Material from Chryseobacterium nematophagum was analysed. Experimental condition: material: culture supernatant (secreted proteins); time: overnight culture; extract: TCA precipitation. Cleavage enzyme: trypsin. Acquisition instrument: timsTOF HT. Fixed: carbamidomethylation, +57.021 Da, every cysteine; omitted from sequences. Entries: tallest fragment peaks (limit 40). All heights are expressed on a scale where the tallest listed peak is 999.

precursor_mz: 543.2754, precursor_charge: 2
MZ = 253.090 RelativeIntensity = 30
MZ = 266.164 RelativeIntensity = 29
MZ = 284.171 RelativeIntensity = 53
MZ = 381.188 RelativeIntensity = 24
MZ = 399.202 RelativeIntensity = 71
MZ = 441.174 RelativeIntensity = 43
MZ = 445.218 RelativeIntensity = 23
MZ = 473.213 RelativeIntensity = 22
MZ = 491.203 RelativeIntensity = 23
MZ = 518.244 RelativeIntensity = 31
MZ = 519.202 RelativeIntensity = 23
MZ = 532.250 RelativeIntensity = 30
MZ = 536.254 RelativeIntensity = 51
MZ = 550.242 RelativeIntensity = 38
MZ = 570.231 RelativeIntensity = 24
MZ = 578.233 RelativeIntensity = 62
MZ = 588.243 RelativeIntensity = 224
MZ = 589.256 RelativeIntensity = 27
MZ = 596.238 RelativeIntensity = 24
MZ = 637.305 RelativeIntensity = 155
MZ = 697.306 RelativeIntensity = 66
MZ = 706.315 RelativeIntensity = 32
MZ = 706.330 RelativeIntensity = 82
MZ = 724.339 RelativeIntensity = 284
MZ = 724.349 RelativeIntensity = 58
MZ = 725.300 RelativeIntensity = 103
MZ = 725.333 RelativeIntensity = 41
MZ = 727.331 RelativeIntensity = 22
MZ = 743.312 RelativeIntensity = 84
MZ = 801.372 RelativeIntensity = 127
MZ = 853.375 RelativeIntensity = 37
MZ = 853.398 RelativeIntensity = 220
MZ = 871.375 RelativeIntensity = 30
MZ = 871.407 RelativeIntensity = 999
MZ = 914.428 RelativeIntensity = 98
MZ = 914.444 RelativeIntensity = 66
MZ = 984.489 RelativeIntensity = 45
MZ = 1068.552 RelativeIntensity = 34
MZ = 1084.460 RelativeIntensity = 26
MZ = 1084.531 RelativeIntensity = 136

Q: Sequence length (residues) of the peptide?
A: The peptide has 9 residues.

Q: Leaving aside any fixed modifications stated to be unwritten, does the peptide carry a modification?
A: No.

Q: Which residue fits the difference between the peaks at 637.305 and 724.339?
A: The residue matching the gap of 87.034 is serine (S), residue mass 87.032.

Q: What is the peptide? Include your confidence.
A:
  TIFSTHDHK (99%)

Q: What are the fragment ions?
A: 266.164 = y2-H2O, 284.171 = y2, 381.188 = y3-H2O, 399.202 = y3, 441.174 = internal-STHD, 473.213 = internal-FSTH, 491.203 = internal-THDH, 518.244 = y4-H2O, 536.254 = y4, 637.305 = y5, 706.330 = y6-H2O, 724.339 = y6, 853.398 = y7-H2O, 871.407 = y7, 984.489 = y8

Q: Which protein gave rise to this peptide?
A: 3-phosphoshikimate 1-carboxyvinyltransferase (D1632_18055, A0A3M7L8B6), residues 260 to 268.

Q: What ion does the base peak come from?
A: m/z 871.407 is due to y7, that is, the last 7 residues (FSTHDHK), charge 1+.